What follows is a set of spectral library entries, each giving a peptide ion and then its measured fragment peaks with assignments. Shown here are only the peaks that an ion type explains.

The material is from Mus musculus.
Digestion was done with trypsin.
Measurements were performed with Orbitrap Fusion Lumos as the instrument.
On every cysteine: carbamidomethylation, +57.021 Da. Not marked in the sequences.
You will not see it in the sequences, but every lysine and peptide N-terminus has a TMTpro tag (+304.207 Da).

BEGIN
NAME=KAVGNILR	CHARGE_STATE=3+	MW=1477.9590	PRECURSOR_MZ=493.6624
[112.087, 11] [R-NH3 immonium] / [158.093, 13] [y1-NH3] / [175.120, 100] [y1] / [305.216, 28] [whole tag] /
[404.775, 8] [b2++] / [454.314, 11] [b3++] / [482.825, 15] [b4++] / [539.849, 55] [b5++] /
[572.356, 19] [y5] / [596.392, 11] [b6++] / [742.462, 27] [y7]
END
Assignment confidence: very high, 99%

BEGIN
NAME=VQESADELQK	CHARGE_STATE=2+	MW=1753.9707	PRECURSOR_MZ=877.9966
[258.111, 6] [int(QE)] / [305.216, 57] [whole tag] / [376.289, 46] [a1] / [404.285, 100] [b1] /
[451.320, 61] [y1] / [504.354, 10] [a2] / [532.343, 38] [b2] / [562.358, 11] [y2-NH3] /
[579.383, 37] [y2] / [633.390, 10] [a3] / [661.387, 42] [b3] / [692.464, 33] [y3] /
[748.422, 22] [b4] / [819.454, 8] [b5] / [821.504, 34] [y4] / [934.484, 46] [b6] /
[936.537, 20] [y5] / [1007.570, 9] [y6] / [1035.532, 8] [a7] / [1063.524, 50] [b7] /
[1094.600, 16] [y7] / [1176.609, 27] [b8] / [1223.646, 6] [y8] / [1351.717, 12] [y9]
END
Assignment confidence: very high, 99%

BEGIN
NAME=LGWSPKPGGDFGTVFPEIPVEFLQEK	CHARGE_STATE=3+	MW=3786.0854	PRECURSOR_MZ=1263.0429
[227.104, 63] [int(PE)] / [305.214, 48] [whole tag] / [340.188, 42] [int(PEI)] / [418.303, 54] [b1] /
[451.324, 100] [y1] / [475.320, 46] [b2] / [580.363, 64] [y2] / [639.399, 95] [b6++] /
[661.409, 71] [b3] / [708.422, 56] [y3] / [748.433, 64] [b4] / [904.499, 40] [b12++] /
[955.031, 49] [b13++] / [955.528, 74] [b13++ 13C] / [968.577, 49] [y5] / [1097.618, 52] [y6] /
[1277.784, 42] [b6] / [1293.744, 92] [y8]
END
Assignment confidence: very high, 99%

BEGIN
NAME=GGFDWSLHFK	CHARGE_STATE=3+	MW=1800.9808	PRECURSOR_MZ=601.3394
[110.072, 100] [H immonium] / [120.081, 31] [F immonium] / [159.092, 19] [W immonium] / [223.156, 2] [int(LH-CO)] /
[251.150, 3] [int(LH)] / [257.142, 5] [int(HF-CO)] / [285.138, 5] [int(HF)] / [305.216, 14] [whole tag] /
[368.230, 8] [y3++] / [451.322, 28] [y1] / [538.335, 3] [a3] / [566.327, 7] [b3] /
[598.392, 34] [y2] / [681.356, 41] [b4] / [735.445, 12] [y3] / [839.441, 5] [a5] /
[867.434, 8] [b5] / [926.471, 3] [a6] / [936.449, 11] [b6-H2O] / [954.467, 18] [b6] /
[1039.550, 4] [a7] / [1049.535, 4] [b7-H2O] / [1067.552, 5] [b7]
END
Assignment confidence: very high, 99%

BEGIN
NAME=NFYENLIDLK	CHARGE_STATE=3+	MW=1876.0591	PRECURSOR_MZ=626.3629
[102.056, 35] [E immonium] / [120.081, 47] [F immonium] / [136.077, 71] [Y immonium] / [419.260, 33] [b1] /
[451.320, 77] [y1] / [566.331, 100] [b2] / [679.432, 47] [y3] / [729.399, 53] [b3] /
[858.431, 61] [b4] / [972.480, 69] [b5]
END
Assignment confidence: very high, 99%

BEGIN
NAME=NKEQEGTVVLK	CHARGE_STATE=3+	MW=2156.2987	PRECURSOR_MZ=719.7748
[305.216, 52] [whole tag] / [419.260, 17] [b1] / [451.320, 100] [y1] / [490.810, 14] [b3++] /
[554.834, 27] [b4++] / [564.405, 72] [y2] / [619.366, 15] [b5++] / [647.867, 22] [b6++] /
[648.373, 22] [b6++ 13C] / [663.475, 53] [y3] / [689.390, 22] [b7-H2O++] / [698.394, 65] [b7++] /
[738.928, 22] [b8-H2O++] / [747.933, 22] [b8++] / [748.430, 34] [b8++ 13C] / [762.546, 13] [y4] /
[797.469, 21] [b9++] / [797.969, 28] [b9++ 13C] / [920.610, 22] [y6] / [980.591, 13] [b3]
END
Assignment confidence: very high, 99%